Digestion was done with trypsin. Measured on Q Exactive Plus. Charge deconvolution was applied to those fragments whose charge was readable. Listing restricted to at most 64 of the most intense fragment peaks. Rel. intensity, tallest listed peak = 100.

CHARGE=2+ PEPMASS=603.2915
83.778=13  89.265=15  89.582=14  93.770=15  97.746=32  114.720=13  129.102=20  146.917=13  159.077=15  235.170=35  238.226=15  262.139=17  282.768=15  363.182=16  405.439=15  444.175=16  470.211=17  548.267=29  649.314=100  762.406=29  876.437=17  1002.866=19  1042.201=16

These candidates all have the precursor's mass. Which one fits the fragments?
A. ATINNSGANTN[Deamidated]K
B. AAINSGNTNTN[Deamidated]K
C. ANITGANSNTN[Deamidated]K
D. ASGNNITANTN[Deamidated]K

D
Per candidate, the matched b and y ions number 3 for A, 2 for B, 2 for C and 8 for D.

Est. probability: 85%
Could also be: ASGNNITAN[Deamidated]TNK (confidence 10%)
Identified fragments (top candidate): 262.139 y2, 363.182 y3, 548.267 y5, 649.314 y6, 762.406 y7, 876.437 y8, 159.077 b2, 444.175 b5, 129.102 y1-H2O